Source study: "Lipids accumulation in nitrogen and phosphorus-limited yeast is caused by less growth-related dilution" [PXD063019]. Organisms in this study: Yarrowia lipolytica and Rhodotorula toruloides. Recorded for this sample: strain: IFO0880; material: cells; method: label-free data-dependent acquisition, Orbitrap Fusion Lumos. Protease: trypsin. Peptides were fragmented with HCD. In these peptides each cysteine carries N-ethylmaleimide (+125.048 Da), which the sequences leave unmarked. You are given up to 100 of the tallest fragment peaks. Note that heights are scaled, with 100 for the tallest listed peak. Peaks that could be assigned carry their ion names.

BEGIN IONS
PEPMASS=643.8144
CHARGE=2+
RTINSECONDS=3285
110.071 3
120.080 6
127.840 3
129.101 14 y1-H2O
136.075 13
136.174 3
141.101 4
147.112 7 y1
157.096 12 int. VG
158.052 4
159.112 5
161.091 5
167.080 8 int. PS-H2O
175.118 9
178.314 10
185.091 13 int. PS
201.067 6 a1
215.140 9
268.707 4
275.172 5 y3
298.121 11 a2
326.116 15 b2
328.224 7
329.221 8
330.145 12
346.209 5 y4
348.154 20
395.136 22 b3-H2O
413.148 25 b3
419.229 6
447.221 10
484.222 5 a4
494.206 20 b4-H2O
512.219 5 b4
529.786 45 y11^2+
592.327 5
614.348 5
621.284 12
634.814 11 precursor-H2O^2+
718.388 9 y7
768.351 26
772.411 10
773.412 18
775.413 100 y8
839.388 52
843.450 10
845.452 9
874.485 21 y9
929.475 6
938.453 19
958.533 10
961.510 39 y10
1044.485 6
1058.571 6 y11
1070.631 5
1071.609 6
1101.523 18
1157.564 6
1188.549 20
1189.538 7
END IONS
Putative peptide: CPSVGMQLAGAK [0.99]
Molecular formula: C54H91N15O17S2
Theoretical neutral mass: 1285.6159 Da
Precursor mass error: -1.3 ppm
Cleavages seen: 8 of 11
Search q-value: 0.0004
Stretches of unproven order: M6-L8, G10-A11